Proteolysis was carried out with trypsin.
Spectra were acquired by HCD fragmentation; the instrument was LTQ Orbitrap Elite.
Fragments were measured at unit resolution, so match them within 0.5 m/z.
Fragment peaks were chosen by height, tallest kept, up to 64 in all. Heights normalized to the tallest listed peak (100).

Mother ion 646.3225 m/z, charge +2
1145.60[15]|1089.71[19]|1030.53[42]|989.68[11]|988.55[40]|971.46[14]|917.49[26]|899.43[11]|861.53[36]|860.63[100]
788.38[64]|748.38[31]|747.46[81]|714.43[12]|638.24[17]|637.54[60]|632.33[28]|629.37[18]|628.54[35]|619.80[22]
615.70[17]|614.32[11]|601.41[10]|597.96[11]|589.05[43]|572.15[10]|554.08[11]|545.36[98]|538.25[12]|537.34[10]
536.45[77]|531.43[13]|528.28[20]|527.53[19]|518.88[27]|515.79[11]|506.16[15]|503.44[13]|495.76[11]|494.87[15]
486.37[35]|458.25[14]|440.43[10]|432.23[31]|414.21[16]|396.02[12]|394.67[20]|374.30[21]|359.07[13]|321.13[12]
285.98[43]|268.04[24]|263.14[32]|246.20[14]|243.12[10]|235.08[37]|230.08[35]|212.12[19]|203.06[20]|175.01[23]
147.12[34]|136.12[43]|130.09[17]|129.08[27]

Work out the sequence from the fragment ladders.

Converting the precursor at m/z 646.3225 (2+) to neutral mass gives 1290.630 Da.

y series read C-terminus first; origin at water plus a proton (19.018):
y1 147.12: +128.10 = K/Q
y2 246.20: +99.08 = V
y3 374.30: +128.10 = K/Q
y4 503.44: +129.14 = E
y5 632.33: +128.89 = E
y6 747.46: +115.13 = D
y7 860.63: +113.17 = L/I
y8 988.55: +127.92 = K/Q
y9 1089.71: +101.16 = T
How far from the last y ion to MH+? 201.93 = possibly A + M, or C + V, or D + S, or T + T

The b series goes from the N-terminus, and its starting value is a proton (1.007):
b2 203.06: +202.05 = possibly A + M, or C + V, or D + S, or T + T
b4 432.23: +229.17 = possibly D + N, or K/Q + T
b? 1145.60: +713.37 = a stretch of undetermined residues
Step from the last b ion to MH+ less water: 128.03 = K/Q

Putting the steps together: <gap 202.05>T(K/Q)LDEE(K/Q)V(K/Q). This is not a full sequence. L is written for L/I.

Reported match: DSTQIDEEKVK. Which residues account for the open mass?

- DS: calculated 202.059, observed 202.05
Peptide mass: 1290.630 Da (calculated).

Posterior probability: 99%
Fragment annotation:
860.63 y7
545.36 b5 or y9++
747.46 y6
637.54 prec-H2O++
589.05 y10++
988.55 y8
861.53 y7 13C
147.12 y1
432.23 b4
748.38 y6 13C
632.33 y5
129.08 y1-H2O
374.30 y3
528.28 b5-NH3
203.06 b2
1089.71 y9
414.21 b4-H2O
494.87 y8++
1145.60 b10
246.20 y2
503.44 y4
989.68 y8 13C